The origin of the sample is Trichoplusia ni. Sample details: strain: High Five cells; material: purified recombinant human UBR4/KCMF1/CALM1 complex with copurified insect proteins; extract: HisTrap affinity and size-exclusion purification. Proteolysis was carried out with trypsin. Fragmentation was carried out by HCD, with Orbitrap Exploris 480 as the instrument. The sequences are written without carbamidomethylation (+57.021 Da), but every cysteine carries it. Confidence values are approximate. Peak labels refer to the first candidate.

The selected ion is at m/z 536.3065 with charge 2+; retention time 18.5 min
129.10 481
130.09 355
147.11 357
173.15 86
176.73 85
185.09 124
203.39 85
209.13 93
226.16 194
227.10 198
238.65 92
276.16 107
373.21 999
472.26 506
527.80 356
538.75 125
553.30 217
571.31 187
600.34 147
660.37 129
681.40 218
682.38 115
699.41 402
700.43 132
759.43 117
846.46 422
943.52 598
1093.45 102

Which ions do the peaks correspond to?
{"y(1)": 147.11, "y(2)": 276.16, "y(3)": 373.21, "y(6)": 660.37, "y(7)": 759.43, "y(8)": 846.46, "y(9)": 943.52, "y(9)²⁺": 472.26, "b(2)": 226.16, "b(6)": 600.34, "b(7)": 699.41, "y(1)-H2O": 129.10, "y(1)-NH3": 130.09, "b(2)-NH3": 209.13, "b(7)-H2O": 681.40, "b(7)-NH3": 682.38, "p-NH3²⁺": 527.80, "internal PS": 185.09, "internal PE": 227.10, "internal PSVTSV": 571.31}

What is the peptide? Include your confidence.
KPSVTSVPEK
Posterior probability: 99%

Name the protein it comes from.
Conserved oligomeric Golgi complex subunit 3 (LOC113496363, A0A7E5VSN1), residues 806 to 815.

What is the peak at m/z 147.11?
m/z 147.11 represents y(1), namely the last residue (K), charge 1+.